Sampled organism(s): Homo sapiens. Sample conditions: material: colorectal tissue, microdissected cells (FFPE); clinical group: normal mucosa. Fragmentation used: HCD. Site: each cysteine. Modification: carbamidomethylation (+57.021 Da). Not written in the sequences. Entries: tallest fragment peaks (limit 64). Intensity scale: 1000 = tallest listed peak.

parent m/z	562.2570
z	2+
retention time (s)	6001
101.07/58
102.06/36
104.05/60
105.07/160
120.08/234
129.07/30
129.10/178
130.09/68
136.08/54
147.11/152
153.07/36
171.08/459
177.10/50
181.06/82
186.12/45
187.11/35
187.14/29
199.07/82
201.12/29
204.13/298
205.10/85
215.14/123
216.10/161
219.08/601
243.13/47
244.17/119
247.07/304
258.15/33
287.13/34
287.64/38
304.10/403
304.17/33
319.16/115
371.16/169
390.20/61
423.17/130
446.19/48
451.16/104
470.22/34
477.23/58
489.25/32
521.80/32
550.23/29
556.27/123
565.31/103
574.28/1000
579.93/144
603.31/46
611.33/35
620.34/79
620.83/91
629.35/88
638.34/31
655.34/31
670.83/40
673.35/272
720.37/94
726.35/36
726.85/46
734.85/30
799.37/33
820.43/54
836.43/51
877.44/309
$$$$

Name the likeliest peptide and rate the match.
1. DMGFVPSADGK: 99%

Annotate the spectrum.
immonium M = 104.05; immonium F = 120.08; y1-H2O = 129.10; y1-NH3 = 130.09; y1 = 147.11; int. GF-CO = 177.10; y2-H2O = 186.12; y2-NH3 = 187.11; y2 = 204.13; int. GF = 205.10; a2 = 219.08; b2 = 247.07; y6²⁺ = 287.64; b3 = 304.10; int. GFV = 304.17; y3 = 319.16; int. PSAD = 371.16; y4 = 390.20; a4 = 423.17; b4 = 451.16; y5 = 477.23; b5 = 550.23; y6-H2O = 556.27; y6 = 574.28; y7-H2O = 655.34; y7 = 673.35; y8 = 820.43; y9 = 877.44

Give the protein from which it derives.
Fibrillin-1 (FBN1, P35555), residues 1432 to 1442.

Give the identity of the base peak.
m/z 574.28 corresponds to y6, i.e. the last 6 residues (PSADGK), charge 1+.

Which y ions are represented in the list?
y1, y2, y3, y4, y5, y6, y7, y8 and y9.

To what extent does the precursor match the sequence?
Calculated m/z: 562.2581; error: -1.9 ppm.